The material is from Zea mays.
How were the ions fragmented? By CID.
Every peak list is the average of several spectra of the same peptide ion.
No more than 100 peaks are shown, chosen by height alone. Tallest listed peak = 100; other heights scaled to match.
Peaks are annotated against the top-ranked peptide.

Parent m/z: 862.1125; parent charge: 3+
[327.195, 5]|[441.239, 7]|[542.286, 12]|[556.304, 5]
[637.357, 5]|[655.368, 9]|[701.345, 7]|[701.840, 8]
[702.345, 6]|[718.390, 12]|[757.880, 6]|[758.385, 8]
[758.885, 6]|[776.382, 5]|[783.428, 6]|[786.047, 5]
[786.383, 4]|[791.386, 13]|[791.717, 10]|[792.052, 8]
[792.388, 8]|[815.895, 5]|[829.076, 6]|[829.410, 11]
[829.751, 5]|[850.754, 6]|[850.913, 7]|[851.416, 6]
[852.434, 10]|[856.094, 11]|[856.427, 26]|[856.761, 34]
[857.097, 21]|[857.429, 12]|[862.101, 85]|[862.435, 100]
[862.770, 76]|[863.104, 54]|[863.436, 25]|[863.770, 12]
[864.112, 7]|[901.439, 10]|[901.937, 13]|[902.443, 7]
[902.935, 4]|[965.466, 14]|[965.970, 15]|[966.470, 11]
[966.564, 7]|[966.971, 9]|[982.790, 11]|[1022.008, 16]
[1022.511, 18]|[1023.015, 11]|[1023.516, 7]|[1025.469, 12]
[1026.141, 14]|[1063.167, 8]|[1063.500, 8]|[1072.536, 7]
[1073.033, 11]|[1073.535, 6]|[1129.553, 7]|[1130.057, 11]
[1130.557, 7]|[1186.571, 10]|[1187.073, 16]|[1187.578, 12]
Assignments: [(556.304, "y6"), (776.382, "y8 +YG"), (701.345, "y13^2+"), (757.880, "y14^2+ +L"), (850.913, "y16^2+ +AD"), (901.439, "y17^2+ +T"), (965.466, "y18^2+ +Q"), (1022.008, "y19^2+ +L"), (1072.536, "y20^2+ +T"), (1129.553, "y21^2+ +N"), (1186.571, "y22^2+ +N"), (791.386, "y22^3+"), (829.076, "y23^3+ +L"), (327.195, "b3 +VLN"), (441.239, "b4 +N"), (542.286, "b5 +T"), (655.368, "b6 +L"), (783.428, "b7 +Q"), (637.357, "b6-H2O"), (856.094, "parent-H2O^3+"), (856.427, "parent-NH3^3+"), (862.101, "parent^3+"), (701.840, "y13^2+ iso1"), (702.345, "y13^2+ iso2"), (758.385, "y14^2+ iso1"), (758.885, "y14^2+ iso2"), (791.717, "y22^3+ iso1"), (792.052, "y22^3+ iso2"), (792.388, "y22^3+ iso3"), (829.410, "y23^3+ iso1"), (829.751, "y23^3+ iso2"), (851.416, "y16^2+ iso1"), (856.761, "parent-NH3^3+ iso1"), (857.097, "parent-NH3^3+ iso2"), (857.429, "parent-NH3^3+ iso3"), (862.435, "parent^3+ iso1"), (862.770, "parent^3+ iso2"), (863.104, "parent^3+ iso3"), (901.937, "y17^2+ iso1"), (902.443, "y17^2+ iso2"), (902.935, "y17^2+ iso3"), (965.970, "y18^2+ iso1"), (966.470, "y18^2+ iso2"), (966.971, "y18^2+ iso3"), (1022.511, "y19^2+ iso1"), (1023.015, "y19^2+ iso2"), (1023.516, "y19^2+ iso3"), (1073.033, "y20^2+ iso1"), (1073.535, "y20^2+ iso2"), (1130.057, "y21^2+ iso1"), (1130.557, "y21^2+ iso2"), (1187.073, "y22^2+ iso1"), (1187.578, "y22^2+ iso2")]
Peptide: VLNNTLQTADLPHMLFYGPPGTGK
How sure: strong
Mods: none
Residues the ladder does not order: A9-D10, P12-F16, Y17-G18, P19-K24